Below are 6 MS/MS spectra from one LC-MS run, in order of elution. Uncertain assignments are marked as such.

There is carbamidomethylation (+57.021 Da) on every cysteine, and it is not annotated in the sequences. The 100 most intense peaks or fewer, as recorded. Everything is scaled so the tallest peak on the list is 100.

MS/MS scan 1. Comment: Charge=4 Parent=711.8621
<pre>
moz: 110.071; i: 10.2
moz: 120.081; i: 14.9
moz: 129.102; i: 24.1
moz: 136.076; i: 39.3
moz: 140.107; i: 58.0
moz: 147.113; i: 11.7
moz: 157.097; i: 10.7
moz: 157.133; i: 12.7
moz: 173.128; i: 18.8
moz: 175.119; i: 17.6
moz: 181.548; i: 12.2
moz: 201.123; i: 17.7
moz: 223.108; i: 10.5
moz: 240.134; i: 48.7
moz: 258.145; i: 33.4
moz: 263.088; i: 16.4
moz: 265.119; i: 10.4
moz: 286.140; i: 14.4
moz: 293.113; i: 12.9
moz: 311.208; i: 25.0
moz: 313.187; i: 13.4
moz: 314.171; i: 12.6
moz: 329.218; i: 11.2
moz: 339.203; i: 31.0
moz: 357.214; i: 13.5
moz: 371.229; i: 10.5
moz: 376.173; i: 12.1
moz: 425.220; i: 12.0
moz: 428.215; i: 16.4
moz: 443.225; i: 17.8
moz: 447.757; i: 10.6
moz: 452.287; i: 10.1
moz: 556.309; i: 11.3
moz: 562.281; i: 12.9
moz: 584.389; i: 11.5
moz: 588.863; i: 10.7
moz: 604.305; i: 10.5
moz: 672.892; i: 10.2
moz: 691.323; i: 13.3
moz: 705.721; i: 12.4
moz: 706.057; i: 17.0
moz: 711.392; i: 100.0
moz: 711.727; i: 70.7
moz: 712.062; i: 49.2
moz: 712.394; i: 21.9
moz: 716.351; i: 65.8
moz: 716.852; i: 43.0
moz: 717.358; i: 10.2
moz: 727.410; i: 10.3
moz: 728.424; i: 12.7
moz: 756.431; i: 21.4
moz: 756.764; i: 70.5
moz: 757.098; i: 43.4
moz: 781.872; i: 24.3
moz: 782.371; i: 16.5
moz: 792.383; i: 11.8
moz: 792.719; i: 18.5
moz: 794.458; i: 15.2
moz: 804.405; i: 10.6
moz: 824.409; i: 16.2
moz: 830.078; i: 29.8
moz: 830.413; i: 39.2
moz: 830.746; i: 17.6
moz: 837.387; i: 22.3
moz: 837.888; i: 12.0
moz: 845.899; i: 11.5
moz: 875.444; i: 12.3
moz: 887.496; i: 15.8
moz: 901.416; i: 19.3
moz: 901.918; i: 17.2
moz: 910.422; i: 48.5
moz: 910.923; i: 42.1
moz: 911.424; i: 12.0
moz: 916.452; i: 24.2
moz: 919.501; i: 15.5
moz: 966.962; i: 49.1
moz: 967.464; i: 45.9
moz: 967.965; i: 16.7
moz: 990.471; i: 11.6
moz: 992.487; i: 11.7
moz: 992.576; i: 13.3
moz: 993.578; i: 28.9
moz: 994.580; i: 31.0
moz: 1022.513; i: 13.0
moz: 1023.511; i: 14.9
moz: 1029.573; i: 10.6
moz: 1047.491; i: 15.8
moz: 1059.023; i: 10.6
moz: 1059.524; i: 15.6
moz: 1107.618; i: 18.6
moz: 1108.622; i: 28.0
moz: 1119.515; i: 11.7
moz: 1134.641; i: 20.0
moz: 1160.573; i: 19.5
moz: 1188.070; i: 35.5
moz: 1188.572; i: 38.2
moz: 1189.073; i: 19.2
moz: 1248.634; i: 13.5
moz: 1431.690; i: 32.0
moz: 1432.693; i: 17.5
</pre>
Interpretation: VGTVIGSNK[+56.0262]LEQMPSKEDAIEHFMK (very likely)
Molecular formula: C124H202N32O40S2; Calculated monoisotopic mass: 2843.4198 Da; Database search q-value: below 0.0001; Taxon: Homo sapiens
Fragment assignments:
| m/z | ion |
|---|---|
| 110.071 | immonium H |
| 120.081 | immonium F |
| 129.102 | a2 |
| 147.113 | y1 |
| 157.097 | b2 |
| 240.134 | b3-H2O |
| 258.145 | b3 |
| 313.187 | internal PSK |
| 314.171 | internal AIE |
| 329.218 | a4 |
| 339.203 | b4-H2O |
| 357.214 | b4 |
| 371.229 | internal GTVI |
| 425.220 | y3 |
| 443.225 | internal GSNK[+56.0262] |
| 447.757 | b9-H2O++ |
| 452.287 | b5-H2O |
| 562.281 | y4 |
| 691.323 | y5 |
| 716.351 | y12++ |
| 716.852 | y12++ isotope |
| 717.358 | y12++ 2nd isotope |
| 781.872 | y13++ |
| 782.371 | y13++ isotope |
| 792.383 | y20+++ |
| 792.719 | y20+++ isotope |
| 804.405 | y6 |
| 830.078 | y21+++ |
| 830.413 | y21+++ isotope |
| 830.746 | y21+++ 2nd isotope |
| 837.387 | y14-NH3++ |
| 837.888 | y14-NH3++ isotope |
| 845.899 | y14++ |
| 875.444 | y7 |
| 901.416 | y15-H2O++ |
| 901.918 | y15-H2O++ isotope |
| 910.422 | y15++ |
| 910.923 | y15++ isotope |
| 911.424 | y15++ 2nd isotope |
| 966.962 | y16++ |
| 967.464 | y16++ isotope |
| 967.965 | y16++ 2nd isotope |
| 990.471 | y8 |
| 1059.023 | y17++ |
| 1059.524 | y17++ isotope |
| 1119.515 | y9 |
| 1188.070 | y20++ |
| 1188.572 | y20++ isotope |
| 1189.073 | y20++ 2nd isotope |
| 1431.690 | y12 |
| 1432.693 | y12 isotope |

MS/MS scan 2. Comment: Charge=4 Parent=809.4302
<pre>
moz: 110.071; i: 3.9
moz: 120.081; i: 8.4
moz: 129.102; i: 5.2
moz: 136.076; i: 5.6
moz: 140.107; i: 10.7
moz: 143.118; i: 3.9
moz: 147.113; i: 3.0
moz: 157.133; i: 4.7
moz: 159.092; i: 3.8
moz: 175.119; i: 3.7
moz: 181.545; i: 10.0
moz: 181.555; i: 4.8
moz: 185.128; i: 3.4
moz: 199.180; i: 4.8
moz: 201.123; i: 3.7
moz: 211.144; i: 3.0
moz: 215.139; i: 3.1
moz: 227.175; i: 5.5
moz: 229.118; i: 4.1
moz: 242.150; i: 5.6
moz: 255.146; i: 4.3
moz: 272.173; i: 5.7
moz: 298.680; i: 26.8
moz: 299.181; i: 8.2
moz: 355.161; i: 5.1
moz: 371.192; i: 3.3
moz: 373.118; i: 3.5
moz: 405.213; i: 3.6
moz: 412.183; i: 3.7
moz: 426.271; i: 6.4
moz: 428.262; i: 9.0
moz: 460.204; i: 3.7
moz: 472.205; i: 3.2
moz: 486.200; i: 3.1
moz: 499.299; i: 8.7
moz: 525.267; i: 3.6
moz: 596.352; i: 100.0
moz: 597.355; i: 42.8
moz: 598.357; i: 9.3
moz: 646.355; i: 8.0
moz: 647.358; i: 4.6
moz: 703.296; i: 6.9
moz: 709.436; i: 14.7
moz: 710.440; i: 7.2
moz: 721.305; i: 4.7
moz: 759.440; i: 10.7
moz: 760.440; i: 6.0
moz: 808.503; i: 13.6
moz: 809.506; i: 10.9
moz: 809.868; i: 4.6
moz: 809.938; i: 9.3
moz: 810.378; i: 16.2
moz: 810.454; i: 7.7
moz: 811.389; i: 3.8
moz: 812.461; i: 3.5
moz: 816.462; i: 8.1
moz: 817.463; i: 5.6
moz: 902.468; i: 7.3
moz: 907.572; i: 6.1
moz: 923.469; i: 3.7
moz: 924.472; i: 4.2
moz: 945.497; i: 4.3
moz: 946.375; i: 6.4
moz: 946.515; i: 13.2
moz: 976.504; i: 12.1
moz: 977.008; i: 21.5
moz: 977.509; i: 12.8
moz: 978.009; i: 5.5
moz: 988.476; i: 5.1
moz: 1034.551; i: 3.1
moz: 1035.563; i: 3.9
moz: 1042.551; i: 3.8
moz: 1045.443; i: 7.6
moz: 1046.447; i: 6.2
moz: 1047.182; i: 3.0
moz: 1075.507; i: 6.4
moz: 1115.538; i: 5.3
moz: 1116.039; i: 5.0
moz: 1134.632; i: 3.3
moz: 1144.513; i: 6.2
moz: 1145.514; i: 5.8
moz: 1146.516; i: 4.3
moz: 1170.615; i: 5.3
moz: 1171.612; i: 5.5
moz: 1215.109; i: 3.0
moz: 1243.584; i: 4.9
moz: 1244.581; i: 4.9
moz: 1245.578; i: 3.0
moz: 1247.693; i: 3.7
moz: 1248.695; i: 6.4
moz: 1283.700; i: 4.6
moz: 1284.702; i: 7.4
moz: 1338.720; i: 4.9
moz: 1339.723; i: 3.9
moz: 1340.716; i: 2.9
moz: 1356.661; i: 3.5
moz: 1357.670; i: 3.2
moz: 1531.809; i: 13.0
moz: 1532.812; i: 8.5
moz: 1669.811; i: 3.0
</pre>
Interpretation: AAVK[+56.0262]GYLGPEQLPDCLKGCDVVVIPAGVPR (very likely)
Molecular formula: C144H236N38O42S2; Calculated monoisotopic mass: 3233.6941 Da; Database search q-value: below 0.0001; Taxon: Homo sapiens
Fragment assignments:
| m/z | ion |
|---|---|
| 136.076 | immonium Y |
| 175.119 | y1 |
| 211.144 | internal LP |
| 242.150 | b3 |
| 255.146 | y2-NH3 |
| 272.173 | y2 |
| 298.680 | y6++ |
| 299.181 | y6++ isotope |
| 355.161 | internal PEQ |
| 371.192 | internal EQL |
| 373.118 | internal PDC |
| 405.213 | internal K[+56.0262]GY |
| 412.183 | internal GPEQ |
| 426.271 | b4 |
| 428.262 | y4 |
| 486.200 | internal LPDC |
| 499.299 | y5 |
| 596.352 | y6 |
| 597.355 | y6 isotope |
| 598.357 | y6 2nd isotope |
| 646.355 | b6 |
| 647.358 | b6 isotope |
| 709.436 | y7 |
| 710.440 | y7 isotope |
| 759.440 | b7 |
| 760.440 | b7 isotope |
| 816.462 | b8 |
| 817.463 | b8 isotope |
| 907.572 | y9 |
| 976.504 | y18++ |
| 977.008 | y18++ isotope |
| 977.509 | y18++ 2nd isotope |
| 978.009 | y18++ 3rd isotope |
| 1042.551 | b10 |
| 1170.615 | b11 |
| 1171.612 | b11 isotope |
| 1283.700 | b12 |
| 1338.720 | y13 |
| 1339.723 | y13 isotope |
| 1340.716 | y13 2nd isotope |

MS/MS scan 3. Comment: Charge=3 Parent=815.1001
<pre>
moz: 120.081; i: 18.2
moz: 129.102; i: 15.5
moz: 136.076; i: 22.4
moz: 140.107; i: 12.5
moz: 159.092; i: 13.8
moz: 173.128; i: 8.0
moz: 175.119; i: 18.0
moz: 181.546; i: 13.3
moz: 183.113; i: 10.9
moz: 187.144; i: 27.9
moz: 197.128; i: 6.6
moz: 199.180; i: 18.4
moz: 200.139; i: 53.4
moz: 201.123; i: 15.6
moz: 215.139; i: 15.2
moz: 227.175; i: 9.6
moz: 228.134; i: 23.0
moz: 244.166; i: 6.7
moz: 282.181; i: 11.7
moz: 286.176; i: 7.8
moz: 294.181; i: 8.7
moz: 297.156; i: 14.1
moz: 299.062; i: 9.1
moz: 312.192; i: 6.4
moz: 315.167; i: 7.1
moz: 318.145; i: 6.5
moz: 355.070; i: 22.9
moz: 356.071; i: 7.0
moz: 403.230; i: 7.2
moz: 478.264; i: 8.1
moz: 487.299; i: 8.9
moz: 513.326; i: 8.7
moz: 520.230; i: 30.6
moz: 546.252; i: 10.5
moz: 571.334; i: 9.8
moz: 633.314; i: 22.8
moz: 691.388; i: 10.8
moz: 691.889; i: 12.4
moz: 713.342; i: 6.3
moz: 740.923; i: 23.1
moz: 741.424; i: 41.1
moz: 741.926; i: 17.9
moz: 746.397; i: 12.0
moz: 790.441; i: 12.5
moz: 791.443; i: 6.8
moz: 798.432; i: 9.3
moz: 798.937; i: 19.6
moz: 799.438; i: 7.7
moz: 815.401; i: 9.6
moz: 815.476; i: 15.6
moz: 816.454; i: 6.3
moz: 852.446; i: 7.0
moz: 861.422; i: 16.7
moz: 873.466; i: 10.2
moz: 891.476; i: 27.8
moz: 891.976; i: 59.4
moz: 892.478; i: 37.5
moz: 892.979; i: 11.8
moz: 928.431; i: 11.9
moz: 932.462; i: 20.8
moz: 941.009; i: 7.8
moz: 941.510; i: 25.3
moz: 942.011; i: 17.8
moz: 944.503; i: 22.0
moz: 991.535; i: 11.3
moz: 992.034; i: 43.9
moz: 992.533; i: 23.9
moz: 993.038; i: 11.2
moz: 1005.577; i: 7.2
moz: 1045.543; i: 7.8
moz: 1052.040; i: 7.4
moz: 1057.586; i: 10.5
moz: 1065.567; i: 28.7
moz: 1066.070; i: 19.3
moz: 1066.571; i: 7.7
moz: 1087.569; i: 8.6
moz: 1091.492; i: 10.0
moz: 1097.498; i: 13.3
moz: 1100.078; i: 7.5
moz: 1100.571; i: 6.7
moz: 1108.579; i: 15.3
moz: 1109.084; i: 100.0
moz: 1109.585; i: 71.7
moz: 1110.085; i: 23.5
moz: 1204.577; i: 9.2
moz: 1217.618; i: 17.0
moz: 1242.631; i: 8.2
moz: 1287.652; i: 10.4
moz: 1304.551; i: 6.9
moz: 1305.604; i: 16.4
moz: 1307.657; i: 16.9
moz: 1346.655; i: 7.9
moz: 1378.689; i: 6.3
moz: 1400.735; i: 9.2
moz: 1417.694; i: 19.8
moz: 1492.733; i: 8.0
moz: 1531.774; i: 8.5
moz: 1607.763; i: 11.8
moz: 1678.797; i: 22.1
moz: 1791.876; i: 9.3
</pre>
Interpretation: NISFTVWDVGGQDK[+56.0262]IRPLWR (likely)
Fragment assignments:
| m/z | ion |
|---|---|
| 120.081 | immonium F |
| 159.092 | immonium W |
| 175.119 | y1 |
| 200.139 | a2 |
| 228.134 | b2 |
| 297.156 | b3-H2O |
| 315.167 | b3 |
| 546.252 | b5-NH3 |
| 571.334 | y4 |
| 691.388 | y11++ |
| 691.889 | y11++ isotope |
| 740.923 | y12++ |
| 741.424 | y12++ isotope |
| 741.926 | y12++ 2nd isotope |
| 798.432 | y13++ |
| 891.476 | y14++ |
| 941.009 | y15++ |
| 991.535 | y16++ |
| 1100.078 | y18-NH3++ |
| 1100.571 | y18-NH3++ isotope |
| 1108.579 | y18++ |

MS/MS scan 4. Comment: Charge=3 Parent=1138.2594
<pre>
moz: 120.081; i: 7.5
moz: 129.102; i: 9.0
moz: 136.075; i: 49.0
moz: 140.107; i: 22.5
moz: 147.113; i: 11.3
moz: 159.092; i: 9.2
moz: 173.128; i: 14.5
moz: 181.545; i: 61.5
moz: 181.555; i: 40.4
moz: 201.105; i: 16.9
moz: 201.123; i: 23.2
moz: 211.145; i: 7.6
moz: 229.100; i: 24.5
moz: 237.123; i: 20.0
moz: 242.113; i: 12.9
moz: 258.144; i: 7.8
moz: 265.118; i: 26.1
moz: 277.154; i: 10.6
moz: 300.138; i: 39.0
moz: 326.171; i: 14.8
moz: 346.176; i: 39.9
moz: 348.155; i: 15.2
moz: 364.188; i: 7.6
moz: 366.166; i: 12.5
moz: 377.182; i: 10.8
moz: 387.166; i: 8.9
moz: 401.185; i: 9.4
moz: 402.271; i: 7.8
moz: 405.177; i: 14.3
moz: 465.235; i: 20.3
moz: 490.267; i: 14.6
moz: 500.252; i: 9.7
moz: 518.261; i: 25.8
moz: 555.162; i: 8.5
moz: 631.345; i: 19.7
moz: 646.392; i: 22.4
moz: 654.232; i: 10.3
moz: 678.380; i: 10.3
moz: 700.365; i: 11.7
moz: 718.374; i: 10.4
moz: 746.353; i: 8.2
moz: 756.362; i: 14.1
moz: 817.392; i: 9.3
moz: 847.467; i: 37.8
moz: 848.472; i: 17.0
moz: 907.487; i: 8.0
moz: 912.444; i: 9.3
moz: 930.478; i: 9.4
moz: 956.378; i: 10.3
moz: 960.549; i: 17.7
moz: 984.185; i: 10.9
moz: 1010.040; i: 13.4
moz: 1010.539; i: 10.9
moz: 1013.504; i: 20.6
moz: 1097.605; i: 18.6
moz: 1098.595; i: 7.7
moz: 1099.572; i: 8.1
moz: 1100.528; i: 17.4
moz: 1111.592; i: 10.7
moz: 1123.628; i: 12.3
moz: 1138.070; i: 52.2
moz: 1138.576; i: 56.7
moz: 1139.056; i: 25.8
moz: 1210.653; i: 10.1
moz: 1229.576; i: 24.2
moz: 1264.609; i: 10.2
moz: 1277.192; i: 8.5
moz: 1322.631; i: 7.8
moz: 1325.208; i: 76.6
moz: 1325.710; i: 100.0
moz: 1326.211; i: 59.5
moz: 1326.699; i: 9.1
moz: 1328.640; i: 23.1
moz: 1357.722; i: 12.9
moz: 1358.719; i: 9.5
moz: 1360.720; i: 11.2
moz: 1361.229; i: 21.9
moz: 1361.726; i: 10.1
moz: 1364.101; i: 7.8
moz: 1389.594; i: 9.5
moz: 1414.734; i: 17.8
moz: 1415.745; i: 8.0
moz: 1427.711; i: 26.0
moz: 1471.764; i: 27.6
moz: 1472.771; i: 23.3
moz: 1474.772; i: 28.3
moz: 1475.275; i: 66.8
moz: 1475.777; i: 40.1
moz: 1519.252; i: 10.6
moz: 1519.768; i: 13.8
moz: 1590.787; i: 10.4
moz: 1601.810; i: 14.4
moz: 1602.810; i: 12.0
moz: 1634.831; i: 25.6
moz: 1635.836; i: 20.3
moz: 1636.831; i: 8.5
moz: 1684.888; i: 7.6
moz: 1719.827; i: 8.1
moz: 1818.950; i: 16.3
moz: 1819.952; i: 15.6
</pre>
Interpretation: VTYTPMAPGSYLISIK[+56.0262]YGGPYHIGGSPFK[+56.0262]AK (very likely)
Molecular formula: C162H242N36O43S; Calculated monoisotopic mass: 3411.7577 Da; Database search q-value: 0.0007; Taxon: Homo sapiens
Fragment assignments:
| m/z | ion |
|---|---|
| 120.081 | immonium F |
| 129.102 | y1-H2O |
| 136.075 | immonium Y |
| 147.113 | y1 |
| 173.128 | a2 |
| 201.123 | b2 |
| 242.113 | internal PGS |
| 300.138 | internal PMA |
| 346.176 | b3-H2O |
| 348.155 | internal TYT-H2O |
| 364.188 | b3 |
| 366.166 | internal TYT |
| 401.185 | internal TPMA |
| 402.271 | y3 |
| 405.177 | internal PGSY |
| 465.235 | b4 |
| 518.261 | internal PGSYL |
| 631.345 | internal PGSYLI |
| 646.392 | y5 |
| 746.353 | b7-H2O |
| 847.467 | y8 |
| 848.472 | y8 isotope |
| 960.549 | y9 |
| 1010.040 | y18++ |
| 1010.539 | y18++ isotope |
| 1097.605 | y10 |
| 1325.208 | y24++ |
| 1325.710 | y24++ isotope |
| 1326.211 | y24++ 2nd isotope |
| 1357.722 | y12 |
| 1358.719 | y12 isotope |
| 1360.720 | y25++ |
| 1361.229 | y25++ isotope |
| 1361.726 | y25++ 2nd isotope |
| 1414.734 | y13 |
| 1415.745 | y13 isotope |
| 1471.764 | y14 |
| 1472.771 | y14 isotope |
| 1474.772 | y27++ |
| 1475.275 | y27++ isotope |
| 1475.777 | y27++ 2nd isotope |
| 1634.831 | y15 |
| 1635.836 | y15 isotope |
| 1636.831 | y15 2nd isotope |
| 1818.950 | y16 |
| 1819.952 | y16 isotope |

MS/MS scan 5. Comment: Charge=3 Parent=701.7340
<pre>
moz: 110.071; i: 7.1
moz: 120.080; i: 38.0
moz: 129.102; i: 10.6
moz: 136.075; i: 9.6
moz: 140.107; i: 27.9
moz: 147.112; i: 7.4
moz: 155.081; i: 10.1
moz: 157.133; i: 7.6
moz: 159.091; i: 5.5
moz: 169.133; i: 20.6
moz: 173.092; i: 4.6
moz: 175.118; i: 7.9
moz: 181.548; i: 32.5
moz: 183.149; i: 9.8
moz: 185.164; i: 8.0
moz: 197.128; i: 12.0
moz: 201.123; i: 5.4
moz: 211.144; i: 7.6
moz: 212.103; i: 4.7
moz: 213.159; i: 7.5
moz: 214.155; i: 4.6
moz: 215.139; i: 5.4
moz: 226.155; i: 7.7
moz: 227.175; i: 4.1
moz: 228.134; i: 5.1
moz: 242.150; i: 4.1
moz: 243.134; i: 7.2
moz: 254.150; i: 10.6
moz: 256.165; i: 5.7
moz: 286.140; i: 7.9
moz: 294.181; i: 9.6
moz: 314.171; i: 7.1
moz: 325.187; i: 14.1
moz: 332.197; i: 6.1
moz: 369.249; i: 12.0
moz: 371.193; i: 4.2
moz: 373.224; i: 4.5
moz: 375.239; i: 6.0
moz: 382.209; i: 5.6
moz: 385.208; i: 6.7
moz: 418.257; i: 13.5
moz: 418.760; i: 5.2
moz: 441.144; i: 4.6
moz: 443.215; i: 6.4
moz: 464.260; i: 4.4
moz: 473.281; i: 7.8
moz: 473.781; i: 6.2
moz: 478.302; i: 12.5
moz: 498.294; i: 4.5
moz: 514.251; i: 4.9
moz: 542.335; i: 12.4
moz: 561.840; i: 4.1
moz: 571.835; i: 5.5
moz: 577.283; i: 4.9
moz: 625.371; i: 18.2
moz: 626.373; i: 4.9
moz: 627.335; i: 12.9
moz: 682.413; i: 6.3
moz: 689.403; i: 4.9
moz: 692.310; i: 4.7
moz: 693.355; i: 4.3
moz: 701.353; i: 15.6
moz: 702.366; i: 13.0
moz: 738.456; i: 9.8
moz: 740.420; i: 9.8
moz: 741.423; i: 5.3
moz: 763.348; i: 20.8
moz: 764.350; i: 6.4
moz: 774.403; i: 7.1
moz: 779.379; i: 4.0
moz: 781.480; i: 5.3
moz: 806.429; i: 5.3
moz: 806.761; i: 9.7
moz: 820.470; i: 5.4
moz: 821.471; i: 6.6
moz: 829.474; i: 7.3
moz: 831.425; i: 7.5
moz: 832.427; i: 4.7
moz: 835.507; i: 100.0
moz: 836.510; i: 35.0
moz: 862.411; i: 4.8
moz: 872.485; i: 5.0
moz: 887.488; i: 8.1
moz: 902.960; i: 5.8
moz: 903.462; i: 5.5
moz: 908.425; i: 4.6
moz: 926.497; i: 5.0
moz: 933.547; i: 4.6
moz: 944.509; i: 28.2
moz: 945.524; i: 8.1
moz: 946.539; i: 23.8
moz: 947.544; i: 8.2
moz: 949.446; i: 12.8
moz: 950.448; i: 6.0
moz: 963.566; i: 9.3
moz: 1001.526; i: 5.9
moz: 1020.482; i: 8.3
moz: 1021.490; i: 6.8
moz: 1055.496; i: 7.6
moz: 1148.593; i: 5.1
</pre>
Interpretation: IAK[+56.0262]EEIFGPVQPLFK[+56.0262]FK (likely)
Fragment assignments:
| m/z | ion |
|---|---|
| 120.080 | immonium F |
| 129.102 | y1-H2O |
| 147.112 | y1 |
| 157.133 | a2 |
| 254.150 | internal GPV |
| 294.181 | y2 |
| 314.171 | b5++ |
| 325.187 | internal PVQ |
| 369.249 | b3 |
| 382.209 | internal GPVQ |
| 385.208 | internal AK[+56.0262]E |
| 418.257 | y6++ |
| 418.760 | y6++ isotope |
| 443.215 | internal K[+56.0262]EE |
| 478.302 | y3 |
| 498.294 | b4 |
| 514.251 | internal AK[+56.0262]EE |
| 542.335 | internal PLFK[+56.0262] |
| 571.835 | y9-NH3++ |
| 625.371 | y4 |
| 626.373 | y4 isotope |
| 627.335 | b5 |
| 689.403 | internal PLFK[+56.0262]F |
| 738.456 | y5 |
| 740.420 | b6 |
| 741.423 | b6 isotope |
| 835.507 | y6 |
| 836.510 | y6 isotope |
| 887.488 | b7 |
| 926.497 | b8-H2O |
| 944.509 | b8 |
| 946.539 | y7-NH3 |
| 947.544 | y7-NH3 isotope |
| 963.566 | y7 |

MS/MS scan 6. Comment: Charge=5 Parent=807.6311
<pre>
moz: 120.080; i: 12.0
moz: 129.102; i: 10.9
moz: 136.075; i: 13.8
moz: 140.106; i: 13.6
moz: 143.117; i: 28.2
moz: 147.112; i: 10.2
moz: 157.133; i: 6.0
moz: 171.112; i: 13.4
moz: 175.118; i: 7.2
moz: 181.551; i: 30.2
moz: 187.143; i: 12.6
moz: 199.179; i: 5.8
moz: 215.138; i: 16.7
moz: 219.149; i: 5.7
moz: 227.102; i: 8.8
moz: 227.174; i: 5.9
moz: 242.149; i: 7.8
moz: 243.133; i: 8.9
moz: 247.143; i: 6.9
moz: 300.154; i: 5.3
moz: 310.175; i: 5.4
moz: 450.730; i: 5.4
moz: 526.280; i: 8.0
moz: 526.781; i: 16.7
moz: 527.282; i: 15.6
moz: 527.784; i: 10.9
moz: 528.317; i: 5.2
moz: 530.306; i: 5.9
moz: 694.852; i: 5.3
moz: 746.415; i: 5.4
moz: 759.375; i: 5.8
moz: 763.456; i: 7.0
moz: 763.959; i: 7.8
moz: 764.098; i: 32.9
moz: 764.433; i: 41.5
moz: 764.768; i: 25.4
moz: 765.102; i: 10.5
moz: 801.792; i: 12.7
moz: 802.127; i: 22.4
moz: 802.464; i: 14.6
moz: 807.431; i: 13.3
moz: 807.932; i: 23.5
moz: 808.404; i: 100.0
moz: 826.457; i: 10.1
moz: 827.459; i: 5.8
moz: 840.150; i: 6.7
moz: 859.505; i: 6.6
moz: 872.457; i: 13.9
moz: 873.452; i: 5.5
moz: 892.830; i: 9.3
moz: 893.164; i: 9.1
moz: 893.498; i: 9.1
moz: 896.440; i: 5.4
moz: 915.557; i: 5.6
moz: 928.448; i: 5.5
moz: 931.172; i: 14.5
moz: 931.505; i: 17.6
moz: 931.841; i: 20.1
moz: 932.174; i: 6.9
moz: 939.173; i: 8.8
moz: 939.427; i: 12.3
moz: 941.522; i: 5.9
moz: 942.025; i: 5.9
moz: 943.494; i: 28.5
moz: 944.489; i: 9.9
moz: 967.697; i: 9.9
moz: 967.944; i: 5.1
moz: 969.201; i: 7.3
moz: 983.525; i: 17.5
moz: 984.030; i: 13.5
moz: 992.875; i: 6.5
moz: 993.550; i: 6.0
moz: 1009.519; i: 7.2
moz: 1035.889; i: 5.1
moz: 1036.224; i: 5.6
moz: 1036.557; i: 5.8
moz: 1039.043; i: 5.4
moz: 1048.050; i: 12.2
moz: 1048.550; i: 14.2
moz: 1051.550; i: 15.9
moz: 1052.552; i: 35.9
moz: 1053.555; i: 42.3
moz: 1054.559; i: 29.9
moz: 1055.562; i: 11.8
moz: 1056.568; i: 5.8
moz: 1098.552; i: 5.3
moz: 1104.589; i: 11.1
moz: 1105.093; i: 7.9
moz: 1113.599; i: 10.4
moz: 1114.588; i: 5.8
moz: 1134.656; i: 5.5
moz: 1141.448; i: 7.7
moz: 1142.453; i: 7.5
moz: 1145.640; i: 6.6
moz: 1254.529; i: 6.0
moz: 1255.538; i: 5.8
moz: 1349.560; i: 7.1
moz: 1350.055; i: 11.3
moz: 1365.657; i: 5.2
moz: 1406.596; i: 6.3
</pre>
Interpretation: not identified

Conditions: The study's record names Escherichia coli and Homo sapiens. Conditions of this sample: strain: A549; material: cells; treatment: no fixation; dose: 1 mM labeling reagent; time: 30 min labeling; medium: Ham's F-12K with 10% FBS. The digesting enzyme was trypsin. The measurements used Orbitrap Eclipse as the mass spectrometer and HCD for fragmentation.